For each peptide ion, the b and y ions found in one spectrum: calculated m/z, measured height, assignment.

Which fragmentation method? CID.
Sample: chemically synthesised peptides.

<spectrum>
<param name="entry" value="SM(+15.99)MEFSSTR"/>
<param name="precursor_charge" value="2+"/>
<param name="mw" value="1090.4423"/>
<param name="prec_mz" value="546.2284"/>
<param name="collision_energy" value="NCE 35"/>
<mz_values>175.12 235.07 276.17 299.15 363.20 366.12 429.19 450.23 495.16 502.71 597.30 642.23 726.34 729.26 816.29 857.38 917.34</mz_values>
<intensity_values>8.09 28.10 4.94 0.67 15.48 11.41 2.51 33.37 24.06 12.60 44.26 13.73 36.30 6.70 5.34 100.00 4.57</intensity_values>
<label>"y1" "b2" "y2" "y5 2+" "y3" "b3" "y7 2+" "y4" "b4" "y8 2+" "y5" "b5" "y6" "b6" "b7" "y7" "b8"</label>
</spectrum>

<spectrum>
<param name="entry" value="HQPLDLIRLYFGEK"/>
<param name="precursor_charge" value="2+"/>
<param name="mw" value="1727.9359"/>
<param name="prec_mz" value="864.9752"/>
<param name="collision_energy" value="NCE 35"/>
<mz_values>266.12 276.16 333.18 363.18 409.23 476.26 480.25 487.28 513.29 569.83 591.29 625.36 643.31 683.89 698.89 704.37 727.40 732.42 756.39 791.92 796.45 817.46 912.49 973.56 1025.58 1086.64 1138.66 1249.71 1253.69 1366.77 1396.77 1453.80 1463.83 1582.84 1591.88</mz_values>
<intensity_values>17.64 1.39 3.87 1.26 0.91 0.78 7.21 1.09 0.61 1.32 10.31 3.65 9.19 1.18 3.12 2.02 2.83 14.17 8.03 26.42 31.93 16.74 6.15 3.50 4.35 4.61 24.56 7.63 4.03 1.72 6.52 1.75 100.00 1.10 1.09</intensity_values>
<label>"b2" "y2" "y3" "b3" "b7 2+" "b4" "y4" "b8 2+" "y8 2+" "y9 2+" "b5" "b10 2+" "y5" "y11 2+" "b11 2+" "b6" "b12 2+" "y12 2+" "y6" "b13 2+" "y13 2+" "b7" "y7" "b8" "y8" "b9" "y9" "b10" "y10" "y11" "b11" "b12" "y12" "b13" "y13"</label>
</spectrum>

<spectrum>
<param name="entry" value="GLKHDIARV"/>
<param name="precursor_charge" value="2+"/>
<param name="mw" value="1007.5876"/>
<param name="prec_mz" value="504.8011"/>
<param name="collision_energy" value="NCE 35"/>
<mz_values>171.11 274.19 276.15 287.17 299.21 345.22 355.70 368.21 419.75 436.27 446.26 458.31 476.29 551.29 573.34 664.38 710.39 735.41 838.49 891.52</mz_values>
<intensity_values>0.68 1.70 0.25 0.45 3.63 7.13 47.92 1.17 33.89 2.57 30.83 24.66 4.72 10.10 35.28 3.38 100.00 1.20 3.14 0.25</intensity_values>
<label>"b2" "y2" "b5 2+" "y5 2+" "b3" "y3" "y6 2+" "b7 2+" "y7 2+" "b4" "b8 2+" "y4" "y8 2+" "b5" "y5" "b6" "y6" "b7" "y7" "b8"</label>
</spectrum>

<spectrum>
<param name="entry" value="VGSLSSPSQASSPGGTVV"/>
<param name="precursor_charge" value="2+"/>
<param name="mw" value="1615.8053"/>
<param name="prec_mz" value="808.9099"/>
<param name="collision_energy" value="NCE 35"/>
<mz_values>318.20 357.21 375.22 432.25 444.25 529.30 531.28 616.33 628.33 703.36 715.36 774.40 843.42 902.46 914.46 989.49 1001.49 1086.54 1088.52 1173.57 1185.57 1242.60 1260.61 1299.62 1373.69 1400.67 1517.74</mz_values>
<intensity_values>0.91 4.25 1.29 1.06 8.31 100.00 15.20 34.28 4.32 22.01 12.70 21.19 24.87 5.80 20.25 1.88 31.37 32.81 85.89 10.66 1.08 6.40 5.63 5.21 0.38 11.54 0.47</intensity_values>
<label>"y3" "b4" "y4" "y5" "b5" "y6" "b6" "y7" "b7" "y8" "b8" "y9" "b9" "y10" "b10" "y11" "b11" "y12" "b12" "y13" "b13" "b14" "y14" "b15" "y15" "b16" "y17"</label>
</spectrum>

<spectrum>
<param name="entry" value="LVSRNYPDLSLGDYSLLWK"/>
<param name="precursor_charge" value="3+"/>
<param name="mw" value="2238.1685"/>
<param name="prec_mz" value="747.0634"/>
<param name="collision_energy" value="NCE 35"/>
<mz_values>213.16 280.18 300.19 333.19 367.20 405.23 415.73 446.28 456.29 473.24 529.79 547.80 559.36 570.34 573.30 591.31 629.84 646.39 658.35 705.37 715.87 733.40 753.90 797.40 809.46 830.45 835.43 840.92 892.45 897.46 924.48 945.48 954.00 970.50 981.50 1014.02 1047.04 1058.56 1063.55 1094.59 1145.59 1181.62 1258.68 1294.70 1315.70 1409.73 1430.73 1506.78 1593.79 1669.85 1680.82 1793.91</mz_values>
<intensity_values>1.31 0.45 0.47 11.57 0.53 0.52 0.63 7.42 0.73 2.61 11.36 5.63 11.51 0.60 13.82 4.52 28.98 11.00 15.56 0.92 14.03 10.96 0.27 8.70 10.90 0.48 0.93 9.40 0.52 11.18 19.04 14.06 28.08 0.40 100.00 15.41 25.71 6.40 0.55 12.50 6.54 8.61 0.34 0.75 0.24 0.38 0.16 0.05 0.03 0.05 0.08 0.03</intensity_values>
<label>"b2" "y4 2+" "b3" "y2" "b6 2+" "y6 2+" "b7 2+" "y3" "b4" "b8 2+" "b9 2+" "y9 2+" "y4" "b5" "b10 2+" "y10 2+" "b11 2+" "y5" "b12 2+" "y12 2+" "b13 2+" "b6" "y13 2+" "b14 2+" "y6" "b7" "y14 2+" "b15 2+" "y15 2+" "b16 2+" "y7" "b8" "b17 2+" "y16 2+" "y8" "y17 2+" "b18 2+" "b9" "y18 2+" "y9" "b10" "y10" "b11" "y11" "b12" "y12" "b13" "y13" "b14" "y14" "b15" "b16"</label>
</spectrum>

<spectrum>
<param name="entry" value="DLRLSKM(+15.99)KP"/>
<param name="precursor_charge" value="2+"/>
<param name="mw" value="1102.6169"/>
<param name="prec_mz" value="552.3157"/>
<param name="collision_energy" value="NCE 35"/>
<mz_values>229.12 244.17 260.15 293.17 357.22 360.21 385.22 391.20 430.74 438.26 494.78 494.80 498.30 519.30 585.34 606.33 713.43 719.41 860.47 875.51 988.56 988.60</mz_values>
<intensity_values>0.12 1.17 0.13 0.07 0.36 0.16 0.98 0.81 2.53 2.60 100.00 100.00 3.01 1.32 0.64 0.44 11.19 0.99 4.55 0.37 1.24 1.24</intensity_values>
<label>"b2" "y2" "y4 2+" "b5 2+" "b6 2+" "y6 2+" "b3" "y3" "b7 2+" "y7 2+" "b8 2+" "y8 2+" "b4" "y4" "b5" "y5" "b6" "y6" "b7" "y7" "b8" "y8"</label>
</spectrum>

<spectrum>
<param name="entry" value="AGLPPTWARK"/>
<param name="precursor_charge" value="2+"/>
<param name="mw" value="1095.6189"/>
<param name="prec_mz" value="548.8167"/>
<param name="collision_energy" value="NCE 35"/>
<mz_values>242.15 303.21 331.19 339.20 374.25 379.72 428.25 436.26 484.79 513.30 537.30 560.33 661.38 723.38 758.43 794.42 855.48 950.52 968.57 1025.59</mz_values>
<intensity_values>1.39 0.70 0.66 0.95 1.08 2.68 100.00 0.55 5.41 1.64 0.99 1.29 1.24 0.87 8.19 0.33 13.05 1.38 0.97 0.08</intensity_values>
<label>"b3" "y2" "y5 2+" "b4" "y3" "y6 2+" "y7 2+" "b5" "y8 2+" "y9 2+" "b6" "y4" "y5" "b7" "y6" "b8" "y7" "b9" "y8" "y9"</label>
</spectrum>

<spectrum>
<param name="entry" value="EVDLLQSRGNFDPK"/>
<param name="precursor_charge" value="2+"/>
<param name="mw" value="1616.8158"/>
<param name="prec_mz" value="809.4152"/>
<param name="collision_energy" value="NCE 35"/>
<mz_values>229.12 244.17 344.15 359.19 417.22 457.23 471.26 506.26 524.76 556.79 570.31 581.30 620.30 630.32 637.85 677.33 687.84 695.36 698.37 744.89 785.40 833.43 920.46 941.51 998.53 1048.52 1112.57 1161.60 1259.64 1374.66 1389.71 1471.72 1488.78</mz_values>
<intensity_values>0.15 14.36 0.35 0.21 0.36 0.42 0.45 0.50 0.13 0.11 0.24 0.33 0.15 0.34 4.77 2.31 0.13 0.75 0.06 1.72 0.78 0.29 1.71 1.74 0.21 1.99 1.07 0.63 1.47 100.00 0.14 0.16 0.04</intensity_values>
<label>"b2" "y2" "b3" "y3" "y7 2+" "b4" "b8 2+" "y4" "y9 2+" "b10 2+" "b5" "y10 2+" "y5" "b11 2+" "y11 2+" "y6" "b12 2+" "y12 2+" "b6" "y13 2+" "b7" "y7" "y8" "b8" "b9" "y9" "b10" "y10" "b11" "b12" "y12" "b13" "y13"</label>
</spectrum>

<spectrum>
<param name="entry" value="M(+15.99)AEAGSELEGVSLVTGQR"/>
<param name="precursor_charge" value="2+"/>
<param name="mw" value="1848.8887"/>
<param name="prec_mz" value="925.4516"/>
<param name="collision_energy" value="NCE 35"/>
<mz_values>303.18 348.12 360.20 419.16 461.25 476.18 523.29 560.32 563.21 579.83 644.35 673.40 692.26 716.38 751.89 760.43 805.34 816.42 851.93 859.50 916.52 934.38 991.40 1045.56 1090.47 1158.65 1177.50 1287.69 1290.59 1374.72 1389.66 1431.74 1490.70 1502.78 1547.73 1631.82 1675.78 1702.86</mz_values>
<intensity_values>0.91 3.78 7.58 3.13 31.25 2.24 0.42 23.16 2.25 1.25 0.87 20.25 13.72 1.82 1.49 100.00 12.01 5.11 1.32 11.13 57.57 4.83 7.34 32.01 42.43 39.50 10.12 9.66 6.35 6.84 19.68 15.98 5.87 12.55 0.90 1.56 3.95 0.32</intensity_values>
<label>"y2" "b3" "y3" "b4" "y4" "b5" "y10 2+" "y5" "b6" "y11 2+" "y12 2+" "y6" "b7" "y14 2+" "y15 2+" "y7" "b8" "y16 2+" "y17 2+" "y8" "y9" "b9" "b10" "y10" "b11" "y11" "b12" "y12" "b13" "y13" "b14" "y14" "b15" "y15" "b16" "y16" "b17" "y17"</label>
</spectrum>